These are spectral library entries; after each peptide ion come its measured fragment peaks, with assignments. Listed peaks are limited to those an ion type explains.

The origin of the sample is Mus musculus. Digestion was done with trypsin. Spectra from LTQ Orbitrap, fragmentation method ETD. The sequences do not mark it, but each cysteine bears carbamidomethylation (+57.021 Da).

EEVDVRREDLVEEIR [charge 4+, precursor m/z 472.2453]
mz[147.076]=7 c1
mz[159.100]=44 z1
mz[175.119]=11 y1
mz[272.184]=11 z2
mz[276.119]=12 c2
mz[288.203]=7 y2
mz[375.187]=75 c3
mz[401.226]=31 z3
mz[451.246]=42 c7++
mz[490.214]=21 c4
mz[515.767]=66 c8++
mz[530.269]=41 z4
mz[571.799]=41 z9++
mz[573.280]=47 c9++
mz[589.282]=52 c5
mz[649.850]=68 z10++
mz[679.356]=48 c11++
mz[699.384]=27 z11++
mz[742.421]=39 z6
mz[743.877]=39 c12++
mz[745.383]=42 c6
mz[756.897]=100 z12++
mz[758.439]=16 y6
mz[806.431]=14 z13++
mz[808.398]=12 c13++
mz[857.447]=45 z7
mz[864.941]=64 c14++
mz[870.952]=26 z14++
mz[873.466]=8 y7
mz[986.490]=31 z8
mz[1030.525]=8 c8
mz[1143.597]=17 z9+H
mz[1299.698]=27 z10+H
mz[1398.768]=10 z11+H
mz[1513.794]=27 z12+H
mz[1741.899]=7 z14+H
Chance of being right: 99%

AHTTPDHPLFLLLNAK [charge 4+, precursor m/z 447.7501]
mz[131.094]=17 z1
mz[147.113]=7 y1
mz[202.131]=65 z2
mz[218.150]=7 y2
mz[226.130]=11 c2
mz[316.174]=70 z3
mz[327.177]=29 c3
mz[429.258]=32 z4
mz[437.711]=16 c8++
mz[445.277]=12 y4
mz[494.253]=15 c9++
mz[525.277]=16 c5
mz[542.342]=40 z5
mz[558.360]=21 y5
mz[567.646]=6 z15+++
mz[567.788]=64 c10++
mz[575.348]=94 z10++
mz[624.329]=50 c11++
mz[632.862]=16 z11++
mz[640.304]=96 c6
mz[655.426]=51 z6
mz[680.871]=38 c12++
mz[731.912]=30 z13++
mz[737.413]=79 c13++
mz[782.435]=15 z14++
mz[794.435]=100 c14++
mz[802.494]=20 z7
mz[829.953]=71 c15++
mz[850.965]=6 z15++
mz[915.577]=18 z8
mz[987.499]=11 c9
mz[988.505]=12 c9 13C
mz[1134.567]=8 c10
mz[1150.696]=37 z10+H
mz[1247.652]=6 c11
mz[1265.722]=5 z11+H
mz[1463.822]=13 z13+H
mz[1473.820]=9 c13
mz[1564.868]=6 z14+H
Chance of being right: 99%

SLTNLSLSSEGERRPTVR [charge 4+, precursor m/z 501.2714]
mz[159.100]=45 z1
mz[175.119]=12 y1
mz[306.688]=54 z5++
mz[359.216]=65 z3
mz[384.738]=10 z6++
mz[449.260]=19 z7++
mz[477.771]=10 z8++
mz[542.292]=10 z9++
mz[585.808]=27 z10++
mz[613.378]=17 z5+H
mz[633.356]=10 c6
mz[633.677]=13 z17+++
mz[685.866]=14 z12++
mz[729.383]=12 z13++
mz[785.924]=9 z14++
mz[822.937]=100 c15++
mz[833.472]=22 c8
mz[873.459]=11 c16++
mz[922.994]=86 c17++
mz[1049.547]=11 c10
mz[1106.569]=17 c11
mz[1171.618]=10 z10+H
mz[1391.712]=48 c13
Chance of being right: 99%